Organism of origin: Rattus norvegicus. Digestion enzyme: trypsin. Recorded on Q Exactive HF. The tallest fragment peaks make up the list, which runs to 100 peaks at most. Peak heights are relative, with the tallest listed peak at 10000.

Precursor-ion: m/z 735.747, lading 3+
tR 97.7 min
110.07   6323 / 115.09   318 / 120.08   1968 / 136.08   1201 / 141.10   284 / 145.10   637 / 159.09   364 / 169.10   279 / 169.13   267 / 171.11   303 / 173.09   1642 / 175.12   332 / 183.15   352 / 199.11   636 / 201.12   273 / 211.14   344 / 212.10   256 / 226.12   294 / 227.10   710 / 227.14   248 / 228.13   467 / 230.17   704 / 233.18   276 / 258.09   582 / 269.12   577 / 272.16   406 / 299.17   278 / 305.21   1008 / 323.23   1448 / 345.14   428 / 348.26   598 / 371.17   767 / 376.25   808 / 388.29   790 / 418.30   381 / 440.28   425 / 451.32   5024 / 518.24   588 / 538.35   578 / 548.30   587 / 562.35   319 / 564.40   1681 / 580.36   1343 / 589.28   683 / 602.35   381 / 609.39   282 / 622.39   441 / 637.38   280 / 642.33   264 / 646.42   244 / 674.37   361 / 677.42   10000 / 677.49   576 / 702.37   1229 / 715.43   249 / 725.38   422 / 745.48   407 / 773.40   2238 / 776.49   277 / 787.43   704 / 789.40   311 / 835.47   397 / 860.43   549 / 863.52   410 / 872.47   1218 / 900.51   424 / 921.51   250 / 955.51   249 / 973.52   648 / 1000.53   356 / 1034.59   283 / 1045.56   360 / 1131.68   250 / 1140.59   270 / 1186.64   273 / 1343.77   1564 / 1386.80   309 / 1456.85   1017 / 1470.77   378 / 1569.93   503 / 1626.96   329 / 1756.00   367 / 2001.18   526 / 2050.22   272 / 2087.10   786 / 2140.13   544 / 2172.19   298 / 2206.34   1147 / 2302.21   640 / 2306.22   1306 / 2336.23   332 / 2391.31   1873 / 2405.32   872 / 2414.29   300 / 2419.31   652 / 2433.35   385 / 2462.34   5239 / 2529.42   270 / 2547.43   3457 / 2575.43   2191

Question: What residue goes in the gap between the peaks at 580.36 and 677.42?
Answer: The peaks are 97.06 apart, matching proline (P) with residue mass 97.05.

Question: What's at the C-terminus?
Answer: Lysine [K].

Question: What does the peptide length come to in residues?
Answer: The peptide is 18 residues long.

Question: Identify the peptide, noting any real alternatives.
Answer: TAVPC[Carbamidomethyl]LFALAVQASVPEK[TMTpro]
Assignment confidence: 0.99

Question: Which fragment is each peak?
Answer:
* 677.42 = y3
* 451.32 = y1
* 120.08 = F immonium
* 173.09 = b2
* 580.36 = y2
* 702.37 = int(PC[Carbamidomethyl]LFAL)
* 305.21 = intact tag
* 371.17 = int(PC[Carbamidomethyl]L)
* 589.28 = int(PC[Carbamidomethyl]LFA)
* 973.52 = b9
* 145.10 = a2
* 518.24 = int(PC[Carbamidomethyl]LF)
* 860.43 = b8
* 863.52 = y5
* 272.16 = b3
* 562.35 = y2-H2O
* 789.40 = b7
* 299.17 = int(AVQ)
* 776.49 = y4
* 642.33 = b6
* 955.51 = b9-H2O